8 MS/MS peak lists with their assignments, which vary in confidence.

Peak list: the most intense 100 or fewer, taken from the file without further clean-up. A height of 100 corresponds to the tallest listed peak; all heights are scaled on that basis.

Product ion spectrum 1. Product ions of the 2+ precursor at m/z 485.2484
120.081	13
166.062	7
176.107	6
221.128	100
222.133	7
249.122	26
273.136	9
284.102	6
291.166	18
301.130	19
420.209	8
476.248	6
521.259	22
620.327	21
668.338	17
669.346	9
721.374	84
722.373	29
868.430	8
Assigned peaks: 721.374: y6; 868.430: y7 +F; 249.122: b2 +TF; 221.128: a2; 476.248: p-H2O++; 120.081: imm(F); 222.133: a2 iso1; 722.373: y6 iso1
Ranking: {"TFRDAFGR": 0.90}
Formula: C43H64N14O12
Protein's organism: Homo sapiens

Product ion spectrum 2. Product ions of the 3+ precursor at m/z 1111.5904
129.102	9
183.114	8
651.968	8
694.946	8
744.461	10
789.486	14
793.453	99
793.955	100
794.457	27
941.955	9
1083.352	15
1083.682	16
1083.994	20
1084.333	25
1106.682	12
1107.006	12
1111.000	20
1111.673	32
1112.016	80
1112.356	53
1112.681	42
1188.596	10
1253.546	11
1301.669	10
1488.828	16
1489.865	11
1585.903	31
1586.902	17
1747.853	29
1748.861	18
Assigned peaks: 789.486: y7; 1488.828: y14; 1585.903: y15 +P; 793.453: y15++; 1188.596: b11; 1301.669: b12 +I; 1747.853: b16; 129.102: y1-H2O; 793.955: y15++ iso1; 794.457: y15++ iso2; 1586.902: y15 iso1; 1748.861: b16 iso1
Ranking: {"AFLQEDKGEGIIMVTDPPFGGLVEPLAITFK": 0.60, "other": 0.40}

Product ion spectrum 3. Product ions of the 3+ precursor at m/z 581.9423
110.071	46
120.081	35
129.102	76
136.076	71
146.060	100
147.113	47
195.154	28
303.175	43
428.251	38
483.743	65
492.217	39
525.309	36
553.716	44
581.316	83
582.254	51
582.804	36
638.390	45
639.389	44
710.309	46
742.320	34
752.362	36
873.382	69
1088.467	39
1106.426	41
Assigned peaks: 147.113: y1 +K; 1106.426: y10; 553.716: y10++; 428.251: b4; 525.309: b5 +P; 638.390: b6 +L; 129.102: y1-H2O; 742.320: b14-NH3++
Ranking: {"KELGPLPDDDDM[+15.9949]ASPK": 0.90}
Formula: C73H118N18O29S
Protein's organism: Homo sapiens

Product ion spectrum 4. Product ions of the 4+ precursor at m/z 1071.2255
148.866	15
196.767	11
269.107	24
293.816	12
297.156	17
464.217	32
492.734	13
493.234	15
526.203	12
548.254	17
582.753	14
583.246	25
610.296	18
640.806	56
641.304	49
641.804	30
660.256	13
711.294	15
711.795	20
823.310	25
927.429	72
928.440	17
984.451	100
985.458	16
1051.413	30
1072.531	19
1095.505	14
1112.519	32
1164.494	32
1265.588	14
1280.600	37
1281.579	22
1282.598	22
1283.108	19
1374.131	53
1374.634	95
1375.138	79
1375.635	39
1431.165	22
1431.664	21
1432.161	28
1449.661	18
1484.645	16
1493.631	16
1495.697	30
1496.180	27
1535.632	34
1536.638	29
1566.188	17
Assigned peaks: 610.296: y5; 927.429: y8 +PGY; 464.217: y8++; 984.451: y9 +G; 492.734: y9++; 1112.519: y10 +Q; 1280.600: y12 +PA; 640.806: y12++; 1374.131: y26++; 1431.165: y27++ +N; 1495.697: y28++ +E; 269.107: b2 +MH; 660.256: b5 +NYN; 823.310: b6 +Y; 1051.413: b9 +GGN; 526.203: b9++; 1164.494: b10 +L; 582.753: b10++; 711.294: b12++ +QE; 1535.632: b13 +N; 1095.505: y10-NH3; 548.254: y10-NH3++; 297.156: PAQ internal; 493.234: y9++ iso1; 641.304: y12++ iso1; 641.804: y12++ iso2; 711.795: b12++ iso1; 928.440: y8 iso1; 985.458: y9 iso1; 1374.634: y26++ iso1; 1375.138: y26++ iso2; 1375.635: y26++ iso3; 1431.664: y27++ iso1; 1432.161: y27++ iso2; 1536.638: b13 iso1
Ranking: {"MHNYNYGGNLQENPSGPSLMHGQTWTSPAQGPGYSQGYR": 0.90}
Formula: C185H265N55O60S2
Protein's organism: Homo sapiens

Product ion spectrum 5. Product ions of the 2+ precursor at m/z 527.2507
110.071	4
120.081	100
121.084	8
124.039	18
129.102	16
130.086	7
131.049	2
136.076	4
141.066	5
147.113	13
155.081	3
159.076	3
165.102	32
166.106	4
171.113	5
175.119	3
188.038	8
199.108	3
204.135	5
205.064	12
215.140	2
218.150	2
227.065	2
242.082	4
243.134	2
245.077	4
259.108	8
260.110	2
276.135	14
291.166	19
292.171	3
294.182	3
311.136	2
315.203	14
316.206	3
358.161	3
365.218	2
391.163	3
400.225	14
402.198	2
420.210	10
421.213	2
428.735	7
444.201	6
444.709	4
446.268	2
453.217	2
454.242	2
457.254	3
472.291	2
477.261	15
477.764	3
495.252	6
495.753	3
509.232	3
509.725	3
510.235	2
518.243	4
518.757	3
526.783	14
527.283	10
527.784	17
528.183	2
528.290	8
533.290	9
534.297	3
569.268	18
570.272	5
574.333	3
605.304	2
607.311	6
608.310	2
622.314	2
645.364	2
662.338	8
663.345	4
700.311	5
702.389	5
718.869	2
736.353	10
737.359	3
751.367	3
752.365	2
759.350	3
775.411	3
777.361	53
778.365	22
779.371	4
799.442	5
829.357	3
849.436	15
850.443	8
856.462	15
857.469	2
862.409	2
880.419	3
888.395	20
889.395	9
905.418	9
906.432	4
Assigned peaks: 147.113: y1 +K; 218.150: y2 +A; 315.203: y3 +P; 607.311: y5 +YE; 736.353: y6 +E; 849.436: y7 +L; 205.064: b2 +GM[+15.9949]; 129.102: y1-H2O; 130.086: y1-NH3; 141.066: b2-CH4SO; 495.252: p-CH4SO++; 518.243: p-H2O++; 136.076: imm(Y); 316.206: y3 iso1; 495.753: p-CH4SO++ iso1; 608.310: y5 iso1; 737.359: y6 iso1; 850.443: y7 iso1
Ranking: {"GM[+15.9949]LEYEPAK": 0.90}
Formula: C46H72N10O16S
Protein's organism: Homo sapiens
Likely also present: FQDELESGK, charge 2, m/z 526.75; its peaks: 204.135: y2; 276.135: b2; 291.166: y3; 391.163: b3; 420.210: y4; 533.290: y5; 662.338: y6; 777.361: y7; 905.418: y8

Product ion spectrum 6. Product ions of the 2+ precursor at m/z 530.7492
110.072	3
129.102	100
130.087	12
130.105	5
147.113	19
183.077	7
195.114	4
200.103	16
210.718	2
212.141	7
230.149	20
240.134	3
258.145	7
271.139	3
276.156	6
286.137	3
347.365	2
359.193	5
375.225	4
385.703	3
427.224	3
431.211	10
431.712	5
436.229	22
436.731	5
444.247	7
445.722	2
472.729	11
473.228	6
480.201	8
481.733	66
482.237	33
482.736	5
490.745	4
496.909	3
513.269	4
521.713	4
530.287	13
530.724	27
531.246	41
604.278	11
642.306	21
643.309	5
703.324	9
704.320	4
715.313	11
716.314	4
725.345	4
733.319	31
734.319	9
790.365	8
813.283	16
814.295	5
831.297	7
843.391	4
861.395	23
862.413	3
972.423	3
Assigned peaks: 147.113: y1 +K; 703.324: y6; 790.365: y7 +S; 861.395: y8 +A; 200.103: b2 +AQ; 271.139: b3 +A; 129.102: y1-H2O; 130.087: y1-NH3; 843.391: y8-H2O; 972.423: y9-NH3; 183.077: b2-NH3; 130.105: y1-H2O iso1
Ranking: {"AQASPSEENK": 0.85, "AQASPSENEK": 0.05}
These differ by one swap of neighbours.
Formula: C42H69N13O19
Protein's organism: Homo sapiens

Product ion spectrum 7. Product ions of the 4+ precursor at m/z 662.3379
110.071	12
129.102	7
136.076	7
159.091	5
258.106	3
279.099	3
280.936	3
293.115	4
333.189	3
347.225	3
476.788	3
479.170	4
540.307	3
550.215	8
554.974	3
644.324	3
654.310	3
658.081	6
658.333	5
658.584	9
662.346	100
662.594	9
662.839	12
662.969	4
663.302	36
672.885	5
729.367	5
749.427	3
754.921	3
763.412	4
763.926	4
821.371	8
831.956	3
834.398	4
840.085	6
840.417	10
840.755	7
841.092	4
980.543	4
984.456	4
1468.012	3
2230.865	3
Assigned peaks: 333.189: y2 +WK; 821.371: y7; 984.456: y8 +Y; 840.085: y21+++; 980.543: b8; 763.412: b13++; 831.956: b14++ +H; 554.974: b14+++; 729.367: b19+++; 129.102: y1-H2O; 672.885: b12-H2O++; 754.921: b13-NH3++; 658.081: p-NH3++++; 110.071: imm(H); 136.076: imm(Y); 159.091: imm(W); 658.333: p-NH3++++ iso1; 658.584: p-NH3++++ iso2; 840.417: y21+++ iso1; 840.755: y21+++ iso2; 841.092: y21+++ iso3
Ranking: {"KPLRPHNHPLATYHYTGSDQWK": 0.90}
Formula: C121H176N36O32
Protein's organism: Homo sapiens

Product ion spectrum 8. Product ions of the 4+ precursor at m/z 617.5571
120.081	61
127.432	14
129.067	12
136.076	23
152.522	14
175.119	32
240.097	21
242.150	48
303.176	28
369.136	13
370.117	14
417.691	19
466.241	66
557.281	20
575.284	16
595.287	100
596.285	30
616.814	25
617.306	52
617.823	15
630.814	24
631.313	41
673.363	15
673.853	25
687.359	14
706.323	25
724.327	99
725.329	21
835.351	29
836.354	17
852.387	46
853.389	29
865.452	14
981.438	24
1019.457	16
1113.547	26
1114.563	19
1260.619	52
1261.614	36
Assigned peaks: 175.119: y1 +R; 303.176: y2 +Q; 466.241: y3 +Y; 595.287: y4 +E; 724.327: y5 +E; 852.387: y6 +Q; 981.438: y7 +E; 575.284: y13+++; 242.150: b2 +LQ; 1113.547: b9; 557.281: b9++; 1260.619: b10 +F; 630.814: b10++; 687.359: b11++ +I; 706.323: y5-H2O; 835.351: y6-NH3; 417.691: y6-H2O++; 120.081: imm(F); 136.076: imm(Y); 596.285: y4 iso1; 725.329: y5 iso1; 836.354: y6-NH3 iso1; 853.389: y6 iso1; 1261.614: b10 iso1
Ranking: {"LQQLFNHTMFILEQEEYQR": 0.99}
Formula: C111H167N29O33S

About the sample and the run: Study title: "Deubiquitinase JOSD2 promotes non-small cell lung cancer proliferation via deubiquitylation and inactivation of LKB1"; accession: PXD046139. Sampled organism(s): Homo sapiens. Protease for the digest: trypsin. Instrument: Q Exactive Plus; fragmentation: HCD.